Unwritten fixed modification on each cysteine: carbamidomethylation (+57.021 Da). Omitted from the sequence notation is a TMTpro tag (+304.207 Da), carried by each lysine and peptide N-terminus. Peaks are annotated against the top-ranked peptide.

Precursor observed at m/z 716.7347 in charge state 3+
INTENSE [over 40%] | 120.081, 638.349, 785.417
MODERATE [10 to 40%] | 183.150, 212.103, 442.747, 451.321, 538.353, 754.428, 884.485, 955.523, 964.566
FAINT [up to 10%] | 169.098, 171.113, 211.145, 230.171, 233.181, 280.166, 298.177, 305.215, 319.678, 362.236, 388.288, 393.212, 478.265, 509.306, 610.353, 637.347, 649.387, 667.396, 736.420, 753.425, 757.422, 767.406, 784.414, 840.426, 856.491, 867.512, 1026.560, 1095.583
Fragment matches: 120.081 is immonium F | 169.098 is int. AP | 171.113 is int. VA | 183.150 is int. PI-CO | 211.145 is int. PI | 280.166 is int. PIS-H2O | 298.177 is int. PIS | 305.215 is cleaved tag | 362.236 is b1 | 451.321 is y1 | 509.306 is b2 | 538.353 is y2 | 610.353 is a3 | 638.349 is b3 | 649.387 is y3-H2O | 667.396 is y3 | 736.420 is y4-H2O | 754.428 is y4 | 757.422 is a4 | 767.406 is b4-H2O | 785.417 is b4 | 856.491 is a5 | 867.512 is y5 | 884.485 is b5 | 955.523 is b6 | 964.566 is y6 | 1026.560 is b7 | 1095.583 is b8-H2O
Suggested sequence: GFEFVAASAPISESK
Certainty: confident
PTMs: only the fixed ones | Chemical formula: C86[13C]14H156N18[15N]4O29 | Precursor error: +2.9 ppm | Intensity explained: 87% | Bonds covered: 13 of 14 | Organism: Rattus norvegicus | Measured neutral mass: 2147.182 Da | Order not fixed by the main ion series: S8-A9

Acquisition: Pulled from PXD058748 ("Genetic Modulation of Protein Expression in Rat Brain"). The sample was obtained from Rattus norvegicus. Cleaved with trypsin. Precursors were fragmented using HCD; instrument: Orbitrap Fusion.